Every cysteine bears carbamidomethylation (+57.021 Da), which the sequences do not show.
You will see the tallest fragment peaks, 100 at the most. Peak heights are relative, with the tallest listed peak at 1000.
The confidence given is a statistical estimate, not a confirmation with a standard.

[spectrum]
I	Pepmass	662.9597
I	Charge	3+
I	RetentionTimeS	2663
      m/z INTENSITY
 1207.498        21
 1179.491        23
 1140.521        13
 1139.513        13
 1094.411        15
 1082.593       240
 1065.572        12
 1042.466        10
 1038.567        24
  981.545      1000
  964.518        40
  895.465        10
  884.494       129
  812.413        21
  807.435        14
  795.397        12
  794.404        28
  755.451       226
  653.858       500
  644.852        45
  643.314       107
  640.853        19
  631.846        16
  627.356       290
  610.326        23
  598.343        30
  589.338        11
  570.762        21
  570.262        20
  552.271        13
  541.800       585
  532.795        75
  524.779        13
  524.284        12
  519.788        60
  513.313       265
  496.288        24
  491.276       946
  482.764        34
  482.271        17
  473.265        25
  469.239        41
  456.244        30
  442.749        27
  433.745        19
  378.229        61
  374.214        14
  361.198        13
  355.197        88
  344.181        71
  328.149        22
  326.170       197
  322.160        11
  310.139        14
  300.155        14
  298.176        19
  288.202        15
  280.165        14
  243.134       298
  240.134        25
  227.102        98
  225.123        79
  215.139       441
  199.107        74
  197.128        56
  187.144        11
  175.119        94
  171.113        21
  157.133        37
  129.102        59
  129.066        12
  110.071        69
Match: NNDDRDSYNLHPGDAQR
Chance of being right: 30%
Precursor neutral mass: 1985.857 Da
Matched peaks:
m/z 175.12: y1
m/z 374.21: y3
m/z 643.31: y6
m/z 322.16: y6++
m/z 1094.41: b9
m/z 1207.50: b10
m/z 110.07: immonium H

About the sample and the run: Experimental condition: organism: Glycine max; material: soybean protein isolate; extract: alkaline extraction, acid precipitation, soluble at pH 7.2, ultrafiltration 3 kDa. Digestion of the proteins employed trypsin. Fragmentation: HCD; instrument: Orbitrap Exploris 480.